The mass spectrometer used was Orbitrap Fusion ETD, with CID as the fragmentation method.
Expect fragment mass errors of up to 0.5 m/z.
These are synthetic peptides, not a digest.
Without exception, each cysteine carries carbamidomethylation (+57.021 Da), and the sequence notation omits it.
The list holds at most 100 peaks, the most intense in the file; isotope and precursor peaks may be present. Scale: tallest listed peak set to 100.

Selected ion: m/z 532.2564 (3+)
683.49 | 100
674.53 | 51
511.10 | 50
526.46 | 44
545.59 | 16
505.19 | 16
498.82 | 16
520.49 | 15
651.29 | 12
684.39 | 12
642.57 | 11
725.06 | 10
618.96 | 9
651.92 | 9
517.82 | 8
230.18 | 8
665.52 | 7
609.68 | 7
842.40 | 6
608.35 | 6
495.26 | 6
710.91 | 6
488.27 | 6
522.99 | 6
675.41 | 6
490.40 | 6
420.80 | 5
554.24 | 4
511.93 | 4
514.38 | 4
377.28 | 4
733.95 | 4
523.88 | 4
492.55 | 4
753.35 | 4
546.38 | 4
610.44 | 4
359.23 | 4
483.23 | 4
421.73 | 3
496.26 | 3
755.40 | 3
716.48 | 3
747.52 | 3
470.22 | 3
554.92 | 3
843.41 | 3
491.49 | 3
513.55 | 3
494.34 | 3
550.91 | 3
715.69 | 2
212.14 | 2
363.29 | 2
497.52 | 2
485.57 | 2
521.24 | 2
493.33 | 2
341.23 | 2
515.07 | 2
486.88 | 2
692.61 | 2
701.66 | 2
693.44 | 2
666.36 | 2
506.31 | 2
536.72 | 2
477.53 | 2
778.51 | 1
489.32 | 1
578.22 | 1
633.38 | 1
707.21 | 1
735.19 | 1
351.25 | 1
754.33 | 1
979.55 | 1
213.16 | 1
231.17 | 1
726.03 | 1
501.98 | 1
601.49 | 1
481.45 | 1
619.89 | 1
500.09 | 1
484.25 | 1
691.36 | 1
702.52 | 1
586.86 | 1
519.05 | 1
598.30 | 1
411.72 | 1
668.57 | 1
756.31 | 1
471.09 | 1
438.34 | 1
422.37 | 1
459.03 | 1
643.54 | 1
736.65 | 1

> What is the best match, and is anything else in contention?
TKEEQHSM(ox)LGSGFK
Conf.: 99%

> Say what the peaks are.
b2-H2O at 212.14, b2 at 230.18, b3-H2O at 341.23, b3 at 359.23, b7^2+ at 420.80, b4-H2O at 470.22, b4-H2O isotope at 471.09, b4 at 488.27, b4 isotope at 489.32, y9^2+ at 490.40, b8^2+ at 494.34, y5 at 495.26, y13^3+ at 498.82, precursor-H2O^3+ at 526.46, y10-H2O^2+ or y10-NH3^2+ at 545.59, b9^2+ at 550.91, y10^2+ at 554.24, y6 at 608.35, y11^2+ at 618.96, b12-H2O^2+ at 642.57, b12^2+ at 651.29, y12-H2O^2+ at 674.53, y12^2+ at 683.49, b13^2+ at 725.06, y13^2+ at 747.52, b6 at 753.35, b6 isotope at 754.33, y7 at 755.40, y7 isotope at 756.31, y8 at 842.40, y8 isotope at 843.41

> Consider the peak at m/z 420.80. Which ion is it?
The ion b7^2+ accounts for m/z 420.80: the first 7 residues (TKEEQHS), charge 2+.